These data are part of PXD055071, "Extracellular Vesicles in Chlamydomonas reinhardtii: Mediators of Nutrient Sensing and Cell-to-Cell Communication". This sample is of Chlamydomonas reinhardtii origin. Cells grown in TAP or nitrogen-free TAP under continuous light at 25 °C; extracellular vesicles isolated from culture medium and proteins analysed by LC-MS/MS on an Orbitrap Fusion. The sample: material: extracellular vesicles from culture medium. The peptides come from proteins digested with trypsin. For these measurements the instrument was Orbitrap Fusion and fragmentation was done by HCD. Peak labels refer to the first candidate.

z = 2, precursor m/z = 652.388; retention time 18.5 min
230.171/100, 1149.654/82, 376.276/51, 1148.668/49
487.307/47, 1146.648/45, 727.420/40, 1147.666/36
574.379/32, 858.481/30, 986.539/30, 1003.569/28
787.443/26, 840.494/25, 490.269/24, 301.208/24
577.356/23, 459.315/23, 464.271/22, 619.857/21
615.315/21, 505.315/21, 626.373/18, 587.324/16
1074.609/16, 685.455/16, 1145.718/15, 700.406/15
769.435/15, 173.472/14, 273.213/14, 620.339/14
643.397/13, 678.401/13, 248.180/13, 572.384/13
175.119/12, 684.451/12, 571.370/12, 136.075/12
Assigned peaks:
ion	m/z
y1	376.276
y3	626.373
y4	727.420
y6	1003.569
b1	301.208
b2	464.271
b3	577.356
b4	678.401
y6-NH3	986.539
a1	273.213
immonium Y	136.075
whole tag	230.171
Proposed sequence: [TMT6plex]-AYITSYK[TMT6plex]
Confidence: 95%
Theoretical neutral mass: 1302.7589 Da
Share of listed intensity explained: 35%
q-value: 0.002
Protein match: NAD(P)-binding domain-containing protein (CHLRE_02g083800v5, A0A2K3E0N9)
Position in protein: 183-189
Residues the ladder does not order: S5-Y6